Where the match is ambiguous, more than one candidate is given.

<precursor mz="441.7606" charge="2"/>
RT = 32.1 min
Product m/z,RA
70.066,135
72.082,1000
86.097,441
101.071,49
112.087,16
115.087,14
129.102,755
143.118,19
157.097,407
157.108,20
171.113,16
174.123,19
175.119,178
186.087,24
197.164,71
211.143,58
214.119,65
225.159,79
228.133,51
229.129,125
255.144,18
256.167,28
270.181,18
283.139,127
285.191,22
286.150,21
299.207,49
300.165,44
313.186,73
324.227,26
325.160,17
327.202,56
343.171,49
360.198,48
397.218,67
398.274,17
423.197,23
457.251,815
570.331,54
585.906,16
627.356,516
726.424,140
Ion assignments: {"175.12": "y1 +R", "360.20": "y3 +GQ", "457.25": "y4 +P", "229.13": "y4++", "570.33": "y5 +L", "627.36": "y6 +G", "726.42": "y7 +V", "157.10": "b2 +GV", "256.17": "b3 +V", "313.19": "b4 +G", "157.11": "y1-H2O", "286.15": "y2-NH3", "343.17": "y3-NH3", "129.10": "a2", "285.19": "a4", "143.12": "GL-CO internal", "171.11": "GL internal", "186.09": "GQ internal", "211.14": "LP internal", "270.18": "VGL internal", "283.14": "PGQ internal", "70.07": "P immonium", "72.08": "V immonium", "86.10": "L/I immonium", "101.07": "Q immonium", "112.09": "R-NH3 immonium"}
Suggested sequence: GVVGLPGQR 99%
Modifications: none
Elemental formula: C38H67N13O11
Calculated monoisotopic mass: 881.5083 Da
Precursor mass error: -1.9 ppm
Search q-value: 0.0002
Protein match: Collagen alpha-1(I) chain (COL1A1, P02452)
Protein's organism: Homo sapiens
Order taken from the database: G1-V2, G7-Q8

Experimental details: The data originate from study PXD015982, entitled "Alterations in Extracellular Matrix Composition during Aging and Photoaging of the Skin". Species: Homo sapiens. The study examines how intrinsic aging and photoaging change the proteomic composition of the human dermal extracellular matrix. Skin from six donors in two groups (likely young and aged) was sampled at the hip, the inner arm (sun-protected) and the forearm (sun-exposed). Each sample was split into sequential cellular, soluble ECM and insoluble ECM fractions, which were analysed separately. The sample: material: skin, forearm (sun-exposed). Proteolysis: trypsin. Acquisition instrument: LTQ Orbitrap Velos.